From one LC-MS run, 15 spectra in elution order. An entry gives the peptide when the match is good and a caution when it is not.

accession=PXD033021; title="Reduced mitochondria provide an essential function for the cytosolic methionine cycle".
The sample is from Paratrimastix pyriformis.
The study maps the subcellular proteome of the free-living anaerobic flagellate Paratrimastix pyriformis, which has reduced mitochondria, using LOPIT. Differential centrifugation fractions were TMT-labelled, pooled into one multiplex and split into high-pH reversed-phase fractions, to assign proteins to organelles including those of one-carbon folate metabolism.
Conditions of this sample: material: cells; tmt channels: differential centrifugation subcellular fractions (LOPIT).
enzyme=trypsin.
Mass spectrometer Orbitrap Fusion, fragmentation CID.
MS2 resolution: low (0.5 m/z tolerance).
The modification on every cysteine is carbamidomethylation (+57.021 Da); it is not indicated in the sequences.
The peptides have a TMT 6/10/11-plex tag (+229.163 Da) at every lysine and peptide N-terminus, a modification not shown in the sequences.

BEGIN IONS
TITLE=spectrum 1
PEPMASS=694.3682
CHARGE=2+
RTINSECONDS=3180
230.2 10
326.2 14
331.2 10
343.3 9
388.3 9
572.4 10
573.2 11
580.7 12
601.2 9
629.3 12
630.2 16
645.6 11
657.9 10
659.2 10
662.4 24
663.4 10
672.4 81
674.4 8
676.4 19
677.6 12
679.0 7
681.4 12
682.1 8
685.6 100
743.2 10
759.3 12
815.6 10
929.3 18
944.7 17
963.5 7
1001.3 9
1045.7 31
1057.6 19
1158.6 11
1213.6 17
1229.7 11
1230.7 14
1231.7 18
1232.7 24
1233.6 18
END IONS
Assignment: TQWNGQTPAR
Confidence: almost certain, 99%
Modified residues: only the fixed ones | Intensity explained: 41% | Observed mass: 1386.722 Da | Residues whose order the peaks leave open: P8-A9
Fragment assignments: 326.2: y3-NH3+, 331.2: b1+, 343.3: y3+, 572.4: y5+, 629.3: y6+, 645.6: b3+, 685.6: parent-H2O++, 759.3: b4+, 929.3: y8+, 944.7: b6+, 1045.7: b7+, 1057.6: y9+, 1213.6: b9+

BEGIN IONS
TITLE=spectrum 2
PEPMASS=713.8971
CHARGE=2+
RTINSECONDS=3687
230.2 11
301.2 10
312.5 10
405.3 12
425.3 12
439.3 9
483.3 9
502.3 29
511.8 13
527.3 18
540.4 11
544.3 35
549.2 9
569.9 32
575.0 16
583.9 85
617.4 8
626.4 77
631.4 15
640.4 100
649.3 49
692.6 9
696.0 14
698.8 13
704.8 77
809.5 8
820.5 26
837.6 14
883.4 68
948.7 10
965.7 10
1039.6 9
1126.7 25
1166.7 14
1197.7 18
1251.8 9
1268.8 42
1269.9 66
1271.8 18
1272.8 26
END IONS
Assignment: ASRPPVGAGGSLE
Confidence: almost certain, 99%
Modified residues: only the fixed ones | Intensity explained: 52% | Observed mass: 1425.780 Da | Residues whose order the peaks leave open: P4-V6, G7-A8
Fragment assignments: 301.2: b1+, 405.3: y4+, 527.3: b3-NH3+, 540.4: b10++, 544.3: b3+, 583.9: b11++, 640.4: b12++, 704.8: parent-H2O++, 809.5: a6+, 820.5: b6-NH3+, 837.6: b6+, 883.4: y10+, 948.7: b8-NH3+, 965.7: b8+, 1039.6: y11+, 1126.7: y12+, 1166.7: b11+, 1251.8: a12+

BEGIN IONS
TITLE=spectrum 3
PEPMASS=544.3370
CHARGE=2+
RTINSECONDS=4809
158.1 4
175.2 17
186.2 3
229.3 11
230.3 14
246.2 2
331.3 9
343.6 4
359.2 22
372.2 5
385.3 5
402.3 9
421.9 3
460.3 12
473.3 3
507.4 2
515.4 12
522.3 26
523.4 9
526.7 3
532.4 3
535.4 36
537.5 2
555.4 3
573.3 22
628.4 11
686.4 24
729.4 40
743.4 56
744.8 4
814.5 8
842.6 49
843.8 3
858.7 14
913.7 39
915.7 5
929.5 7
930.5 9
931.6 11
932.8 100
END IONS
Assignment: ETLLGVAR
Confidence: almost certain, 99%
Modified residues: only the fixed ones | Intensity explained: 61% | Observed mass: 1086.659 Da | Residues whose order the peaks leave open: none
Fragment assignments: 158.1: y1-NH3+, 175.2: y1+, 246.2: y2+, 331.3: a1+, 359.2: b1+, 385.3: y4-NH3+, 402.3: y4+, 460.3: b2+, 515.4: y5+, 535.4: parent-H2O++, 555.4: b3-H2O+, 573.3: b3+, 628.4: y6+, 686.4: b4+, 729.4: y7+, 743.4: b5+, 814.5: a6+, 842.6: b6+, 913.7: b7+

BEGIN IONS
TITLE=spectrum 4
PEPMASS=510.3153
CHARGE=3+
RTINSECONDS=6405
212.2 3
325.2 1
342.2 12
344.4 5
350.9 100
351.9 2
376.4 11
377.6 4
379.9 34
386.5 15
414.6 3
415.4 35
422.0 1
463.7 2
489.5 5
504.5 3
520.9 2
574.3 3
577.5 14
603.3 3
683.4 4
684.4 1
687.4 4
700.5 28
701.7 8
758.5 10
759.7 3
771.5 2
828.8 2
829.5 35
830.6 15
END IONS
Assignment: ALCIAAPNLK
Confidence: almost certain, 99%
Modified residues: only the fixed ones | Intensity explained: 90% | Observed mass: 1527.924 Da | Residues whose order the peaks leave open: A1-C3
Fragment assignments: 350.9: y4++, 376.4: y1+, 379.9: b5++, 386.5: y5++, 415.4: b6++, 489.5: y2+, 504.5: parent-H2O+++, 574.3: b3+, 577.5: b9++, 603.3: y3+, 683.4: y4-NH3+, 684.4: y4-NH3+ M+1, 687.4: b4+, 700.5: y4+, 701.7: y4+ M+1, 758.5: b5+, 771.5: y5+, 829.5: b6+, 830.6: b6+ M+1

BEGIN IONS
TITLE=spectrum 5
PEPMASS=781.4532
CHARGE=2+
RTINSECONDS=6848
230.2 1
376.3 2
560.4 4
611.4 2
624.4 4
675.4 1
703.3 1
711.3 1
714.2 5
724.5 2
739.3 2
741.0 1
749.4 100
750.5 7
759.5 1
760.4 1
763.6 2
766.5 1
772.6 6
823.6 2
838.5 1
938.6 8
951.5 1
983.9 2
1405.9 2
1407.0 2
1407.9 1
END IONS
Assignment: GPNLLVDM(ox)TK
Confidence: highly likely, 90%
Modified residues: oxidation on M8 | Intensity explained: 15% | Observed mass: 1560.892 Da | Residues whose order the peaks leave open: G1-L4, M8-T9
Fragment assignments: 376.3: y1+, 611.4: b4+, 624.4: y3+, 724.5: b5+, 772.6: parent-H2O++, 823.6: b6+, 938.6: b7+

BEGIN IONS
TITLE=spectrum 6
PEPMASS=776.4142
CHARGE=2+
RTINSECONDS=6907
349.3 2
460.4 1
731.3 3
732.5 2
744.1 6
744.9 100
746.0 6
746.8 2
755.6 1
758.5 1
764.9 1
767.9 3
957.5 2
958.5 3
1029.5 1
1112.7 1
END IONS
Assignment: FM(ox)APEALFQPR
Confidence: about even, 60%
Observed mass: 1550.814 Da
Fragment assignments: 731.3: y6+

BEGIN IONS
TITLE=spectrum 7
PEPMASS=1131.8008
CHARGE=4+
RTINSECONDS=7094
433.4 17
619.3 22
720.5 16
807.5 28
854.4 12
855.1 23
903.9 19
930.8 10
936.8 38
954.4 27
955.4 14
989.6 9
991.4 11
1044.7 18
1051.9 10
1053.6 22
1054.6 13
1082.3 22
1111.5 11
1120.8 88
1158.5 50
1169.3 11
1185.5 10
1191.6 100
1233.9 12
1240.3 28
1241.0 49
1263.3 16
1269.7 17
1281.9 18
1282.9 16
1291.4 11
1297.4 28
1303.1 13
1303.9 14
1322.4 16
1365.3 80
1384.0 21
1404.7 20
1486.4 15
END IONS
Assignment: VIMNRPTIEAHSEPCEIEENEVYCLDIVM(ox)STGEGK
Confidence: highly likely, 90%
Modified residues: oxidation on M29 | Intensity explained: 31% | Observed mass: 4523.174 Da | Residues whose order the peaks leave open: V1-V22, Y23-L25, D26-I27, G32-E33
Fragment assignments: 433.4: y2+, 619.3: y4+, 720.5: y5+, 807.5: y6+, 936.8: b22+++, 954.4: y7+, 955.4: y7+ M+1, 1053.6: y8+, 1054.6: y8+ M+1, 1082.3: b25+++, 1240.3: b29+++, 1281.9: y10+, 1282.9: y10+ M+1, 1384.0: b34+++

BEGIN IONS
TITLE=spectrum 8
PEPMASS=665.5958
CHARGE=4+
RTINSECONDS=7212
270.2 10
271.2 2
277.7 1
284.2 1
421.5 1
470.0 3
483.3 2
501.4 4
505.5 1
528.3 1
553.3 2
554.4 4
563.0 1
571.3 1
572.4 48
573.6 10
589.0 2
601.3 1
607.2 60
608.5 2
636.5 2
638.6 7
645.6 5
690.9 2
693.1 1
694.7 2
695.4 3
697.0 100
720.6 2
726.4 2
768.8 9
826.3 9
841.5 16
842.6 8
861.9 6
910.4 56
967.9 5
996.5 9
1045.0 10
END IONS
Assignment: VATAPGDPADFLVNGLEQHHWR
Confidence: highly likely, 90%
Modified residues: only the fixed ones | Intensity explained: 85% | Observed mass: 2658.354 Da | Residues whose order the peaks leave open: V1-T3, P5-G6, P8-A9, V13-R22
Fragment assignments: 483.3: b3-H2O+, 501.4: b3+, 554.4: b4-H2O+, 572.4: b4+, 573.6: b4+ M+1, 607.2: y15+++, 636.5: b11++, 638.6: y10++, 645.6: y16+++, 697.0: y18+++, 720.6: y19+++, 726.4: b6+, 768.8: y12++, 826.3: y13++, 841.5: b7+, 842.6: b7+ M+1, 910.4: y15++, 967.9: y16++

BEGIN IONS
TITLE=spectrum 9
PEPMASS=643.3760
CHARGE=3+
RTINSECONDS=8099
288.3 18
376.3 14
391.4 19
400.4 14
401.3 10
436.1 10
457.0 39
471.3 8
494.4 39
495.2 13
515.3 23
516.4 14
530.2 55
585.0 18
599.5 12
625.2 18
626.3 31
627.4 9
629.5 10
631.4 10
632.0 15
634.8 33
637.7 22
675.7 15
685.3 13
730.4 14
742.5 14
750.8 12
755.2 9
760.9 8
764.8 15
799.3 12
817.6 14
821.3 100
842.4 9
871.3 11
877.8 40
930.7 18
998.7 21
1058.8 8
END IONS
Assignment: TAGGLTSIGAQVQNLLR
Confidence: almost certain, 99%
Modified residues: only the fixed ones | Intensity explained: 64% | Observed mass: 1927.106 Da | Residues whose order the peaks leave open: T1-L5, V12-Q13, N14-L15
Fragment assignments: 288.3: y2+, 436.1: y7++, 457.0: b8-H2O++, 471.3: y8++, 494.4: b9++, 515.3: y4+, 530.2: b10++, 585.0: b11-H2O++, 629.5: b5+, 634.8: b12-H2O++, 637.7: parent-H2O+++, 730.4: b6+, 742.5: y6+, 817.6: b7+, 821.3: b15++, 877.8: b16++, 930.7: b8+, 998.7: y9+, 1058.8: b10+

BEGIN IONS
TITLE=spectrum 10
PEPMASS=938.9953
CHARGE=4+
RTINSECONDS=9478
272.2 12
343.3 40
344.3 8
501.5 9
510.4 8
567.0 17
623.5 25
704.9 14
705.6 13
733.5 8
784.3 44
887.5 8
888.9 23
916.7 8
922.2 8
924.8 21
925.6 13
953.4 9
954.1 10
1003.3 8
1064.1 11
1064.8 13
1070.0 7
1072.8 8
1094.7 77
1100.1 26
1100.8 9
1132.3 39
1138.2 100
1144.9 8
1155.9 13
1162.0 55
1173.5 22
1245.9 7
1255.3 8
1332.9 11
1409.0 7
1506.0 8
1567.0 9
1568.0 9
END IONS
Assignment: CVTSGATIIIYGTPQGGPPPENQITLECLLAPR
Confidence: highly likely, 90%
Modified residues: only the fixed ones | Intensity explained: 36% | Observed mass: 3751.952 Da | Residues whose order the peaks leave open: C1-I8, P14-G17, P18-I24, T25-L30, P32-R33
Fragment assignments: 272.2: y2+, 343.3: y3+, 510.4: b8++, 567.0: b9++, 623.5: b10++, 704.9: b11++, 733.5: b12++, 784.3: b13++, 924.8: y16++, 953.4: y17++ or b17++, 1072.8: y9+, 1144.9: y21++, 1173.5: y22++, 1245.9: b10+, 1409.0: b11+, 1567.0: b13+, 1568.0: b13+ M+1

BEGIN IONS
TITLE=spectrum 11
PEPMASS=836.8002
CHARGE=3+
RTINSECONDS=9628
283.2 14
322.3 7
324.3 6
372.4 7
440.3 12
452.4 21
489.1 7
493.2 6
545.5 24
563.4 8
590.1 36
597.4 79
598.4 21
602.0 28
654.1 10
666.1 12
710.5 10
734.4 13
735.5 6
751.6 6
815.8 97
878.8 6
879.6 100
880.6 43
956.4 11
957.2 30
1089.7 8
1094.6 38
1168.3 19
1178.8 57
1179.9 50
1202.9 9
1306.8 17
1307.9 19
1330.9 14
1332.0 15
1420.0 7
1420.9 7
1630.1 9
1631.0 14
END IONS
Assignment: AAPQPGQPILQPFELEQLFR
Confidence: highly likely, 90%
Modified residues: only the fixed ones | Intensity explained: 83% | Observed mass: 2507.379 Da | Residues whose order the peaks leave open: A1-A2, P3-Q4, P5-G6, P12-E16, Q17-L18, F19-R20
Fragment assignments: 322.3: y2+, 372.4: b2+, 440.3: b7++, 452.4: b3-NH3+, 489.1: b8++, 545.5: y4-H2O+ or b9++, 563.4: y4+, 590.1: y9++, 597.4: b4+, 598.4: b4+ M+1, 602.0: b10++, 654.1: y10++, 666.1: b11++, 710.5: y11++, 734.4: b6-NH3+, 735.5: b6-NH3+ M+1, 751.6: b6+, 815.8: y13++, 879.6: b7+ or y14++, 956.4: y16++, 1089.7: b9+, 1094.6: b18++, 1178.8: y9+, 1179.9: y9+ M+1, 1202.9: b10+, 1306.8: y10+, 1330.9: b11+, 1332.0: b11+ M+1, 1420.0: y11+, 1420.9: y11+ M+1, 1630.1: y13+

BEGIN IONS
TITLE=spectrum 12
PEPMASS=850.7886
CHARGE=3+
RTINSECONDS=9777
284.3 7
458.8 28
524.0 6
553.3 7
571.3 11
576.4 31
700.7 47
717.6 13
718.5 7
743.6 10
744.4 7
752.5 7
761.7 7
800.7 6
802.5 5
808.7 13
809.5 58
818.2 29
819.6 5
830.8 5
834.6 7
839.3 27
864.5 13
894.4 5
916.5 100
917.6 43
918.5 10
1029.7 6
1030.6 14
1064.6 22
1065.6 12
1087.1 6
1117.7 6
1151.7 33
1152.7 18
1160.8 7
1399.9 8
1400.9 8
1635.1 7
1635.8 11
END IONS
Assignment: EVSTAFSLSPGESLPPMVLFGR
Confidence: highly likely, 90%
Modified residues: only the fixed ones | Intensity explained: 63% | Observed mass: 2549.344 Da | Residues whose order the peaks leave open: E1-A5, P10-S13, P16-R22
Fragment assignments: 458.8: y8++, 576.4: b9++, 700.7: y13++, 717.6: b5+, 718.5: b5+ M+1, 743.6: y14++, 752.5: b13-H2O++, 761.7: b13++, 800.7: y15++, 802.5: y7-NH3+, 818.2: b14++, 819.6: y7+, 864.5: b6+, 916.5: y8+, 1029.7: y9+, 1064.6: b8+, 1065.6: b8+ M+1, 1151.7: b9+, 1152.7: b9+ M+1, 1399.9: y13+, 1400.9: y13+ M+1, 1635.1: b14+

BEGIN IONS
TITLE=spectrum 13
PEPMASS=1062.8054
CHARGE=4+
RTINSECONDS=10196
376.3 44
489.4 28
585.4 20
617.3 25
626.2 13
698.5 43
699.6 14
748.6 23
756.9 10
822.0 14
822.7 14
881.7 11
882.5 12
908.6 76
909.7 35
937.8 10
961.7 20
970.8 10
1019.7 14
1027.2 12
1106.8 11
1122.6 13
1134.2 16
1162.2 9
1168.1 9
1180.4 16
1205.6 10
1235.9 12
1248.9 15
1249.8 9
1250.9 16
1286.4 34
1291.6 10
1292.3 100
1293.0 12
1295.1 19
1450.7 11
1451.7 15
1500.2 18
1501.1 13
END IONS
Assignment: IEILPLPQDPTTLTEFASNCETQAVQSGETMQIK
Confidence: highly likely, 90%
Modified residues: only the fixed ones | Intensity explained: 56% | Observed mass: 4247.192 Da | Residues whose order the peaks leave open: I1-I3, P5-L6, P7-D9, P10-L13, T14-F16, A17-S18, N19-C20, E21-A24, S27-T30
Fragment assignments: 376.3: y1+, 489.4: y2+, 585.4: b3+, 617.3: y3+, 626.2: y9++, 698.5: b4+, 699.6: b4+ M+1, 748.6: y4+, 908.6: b6+, 909.7: b6+ M+1, 961.7: y6-NH3+, 1019.7: b16++, 1027.2: y16++, 1122.6: y8+, 1235.9: b20++, 1248.9: b9+, 1249.8: b9+ M+1, 1250.9: y9+, 1295.1: y21++, 1450.7: b24++

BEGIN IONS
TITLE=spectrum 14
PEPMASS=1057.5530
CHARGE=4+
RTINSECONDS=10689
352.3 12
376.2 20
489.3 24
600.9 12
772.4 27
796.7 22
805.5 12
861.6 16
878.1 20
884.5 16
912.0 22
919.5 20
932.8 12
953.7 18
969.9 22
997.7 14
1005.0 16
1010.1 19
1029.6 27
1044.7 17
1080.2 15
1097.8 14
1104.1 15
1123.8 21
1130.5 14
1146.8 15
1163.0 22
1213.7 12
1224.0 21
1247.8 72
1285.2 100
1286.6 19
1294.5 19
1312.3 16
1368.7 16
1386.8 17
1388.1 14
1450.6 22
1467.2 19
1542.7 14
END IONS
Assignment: LAEISPAAM(ox)AEFNSFLPAAWSHANPVDILGDADAIK
Confidence: highly likely, 90%
Modified residues: oxidation on M9 | Intensity explained: 31% | Observed mass: 4226.183 Da | Residues whose order the peaks leave open: L1-A10, E11-H22, A23-N24, P25-D27, I28-G30, D31-A34
Fragment assignments: 376.2: y1+, 489.3: y2+, 861.6: y6+, 1010.1: y26+++, 1044.7: b18-H2O++, 1080.2: b19-H2O++, 1285.2: b22-H2O++, 1294.5: b22++, 1386.8: b24++, 1542.7: b27++

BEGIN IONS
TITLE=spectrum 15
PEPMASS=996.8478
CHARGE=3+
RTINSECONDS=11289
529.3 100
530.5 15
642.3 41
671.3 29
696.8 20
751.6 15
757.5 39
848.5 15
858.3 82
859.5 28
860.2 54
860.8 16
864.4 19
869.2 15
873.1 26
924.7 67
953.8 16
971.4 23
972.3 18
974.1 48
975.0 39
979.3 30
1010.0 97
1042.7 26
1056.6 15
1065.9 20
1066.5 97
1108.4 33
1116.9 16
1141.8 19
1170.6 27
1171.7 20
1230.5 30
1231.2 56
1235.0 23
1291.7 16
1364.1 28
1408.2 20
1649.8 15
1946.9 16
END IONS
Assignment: LEFSYMGLGYEQAEVAITDLPSGIR
Confidence: highly likely, 90%
Modified residues: only the fixed ones | Intensity explained: 68% | Observed mass: 2987.522 Da | Residues whose order the peaks leave open: L1-Y5, M6-L8, G9-Q12, P21-I24
Fragment assignments: 529.3: y5+, 530.5: y5+ M+1, 642.3: y6+, 671.3: y13++, 757.5: y7+, 858.3: y8+, 860.2: b13++, 869.2: b5+, 924.7: b14++, 971.4: y9+, 972.3: y9+ M+1, 974.1: b15++, 1010.0: b16++, 1042.7: y10+, 1066.5: b17++, 1116.9: b18++, 1141.8: y11+, 1170.6: b8+, 1171.7: b8+ M+1, 1230.5: b20++, 1408.2: b24++, 1946.9: b15+